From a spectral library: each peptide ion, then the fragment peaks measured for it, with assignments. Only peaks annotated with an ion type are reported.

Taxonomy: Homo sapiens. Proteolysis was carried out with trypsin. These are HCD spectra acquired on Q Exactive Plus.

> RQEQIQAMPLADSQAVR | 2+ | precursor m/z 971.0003
112.088 44 [imm R-NH3]
157.109 106 [y1-H2O]
175.119 388 [y1]
242.150 33 [internal QI]
386.210 31 [a3]
414.207 169 [b3]
560.315 1000 [y5]
658.323 30 [y6-NH3]
675.344 31 [y6]
854.456 36 [b7]
956.505 126 [y9]
957.493 49 [a8]
962.013 220 [prec-H2O++]
962.496 876 [prec-NH3++]
968.465 49 [b8-NH3]
985.484 237 [b8]
1269.634 39 [y12-NH3]
1381.688 726 [b12]
1468.698 49 [b13]
1527.780 108 [y14]
1766.857 127 [b16]
1784.866 43 [y16]
Est. probability: 0.99

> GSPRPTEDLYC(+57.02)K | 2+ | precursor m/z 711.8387
129.102 473 [y1-H2O]
130.086 255 [y1-NH3]
133.043 408 [imm C(cam)]
136.076 660 [imm Y]
145.061 31 [b2]
147.113 389 [y1]
289.133 174 [y2-H2O]
290.117 145 [y2-NH3]
307.143 1000 [y2]
324.100 42 [internal YC(+57.02)]
398.216 62 [b4]
470.207 200 [y3]
477.238 37 [b9++]
583.290 189 [y4]
639.814 119 [y10++]
702.831 212 [prec-H2O++]
725.353 59 [b7]
822.368 35 [b8-H2O]
840.385 853 [b8]
953.467 559 [b9]
1025.452 80 [y8]
1088.537 379 [a10]
1116.533 629 [b10]
1248.562 94 [a11]
1276.562 154 [b11]
Est. probability: 0.99

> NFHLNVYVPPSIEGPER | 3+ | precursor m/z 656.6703
110.072 1000 [imm H]
120.081 505 [imm F]
136.076 365 [imm Y]
175.119 320 [y1]
399.175 68 [b3]
442.726 131 [y8++]
458.238 105 [y4]
491.253 603 [y9++]
626.302 63 [b5]
725.372 175 [b6]
884.444 223 [y8]
888.432 136 [b7]
981.495 249 [y9]
987.500 85 [b8]
Est. probability: 0.99

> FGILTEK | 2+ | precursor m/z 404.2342
120.081 1000 [imm F]
129.102 165 [y1-H2O]
130.086 99 [y1-NH3]
147.113 156 [y1]
177.102 41 [a2]
187.087 42 [b2-H2O]
205.097 46 [b2]
258.144 44 [y2-H2O]
276.156 30 [y2]
322.186 33 [y6-NH3++]
377.203 56 [y3]
490.285 69 [y4]
603.368 30 [y5]
660.392 119 [y6]
Est. probability: 0.99

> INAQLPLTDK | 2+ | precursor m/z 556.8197
101.071 103 [imm Q]
129.102 250 [y1-H2O]
130.086 125 [y1-NH3]
147.113 235 [y1]
200.139 108 [a2]
211.107 157 [b2-NH3]
228.134 503 [b2]
262.139 91 [y2]
299.171 260 [b3]
314.146 120 [internal NAQ]
363.187 284 [y3]
410.201 139 [b4-NH3]
427.221 215 [internal PLTD]
573.324 1000 [y5]
686.409 347 [y6]
797.448 130 [y7-NH3]
814.467 106 [y7]
885.501 457 [y8]
982.517 76 [y9-NH3]
999.538 295 [y9]
Est. probability: 0.99

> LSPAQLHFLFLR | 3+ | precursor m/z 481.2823
101.071 90 [imm Q]
110.071 347 [imm H]
120.081 1000 [imm F]
141.103 114 [internal PA-CO]
169.097 132 [internal PA]
173.128 488 [a2]
175.119 467 [y1]
201.123 400 [b2]
288.200 318 [y2]
297.155 499 [internal PAQ]
414.575 146 [y10+++]
416.743 130 [y6++]
435.268 127 [y3]
473.292 101 [y7++]
528.808 136 [y8-NH3++]
548.358 131 [y4]
572.832 183 [y9++]
621.358 358 [y10++]
695.422 445 [y5]
832.480 486 [y6]
Est. probability: 0.99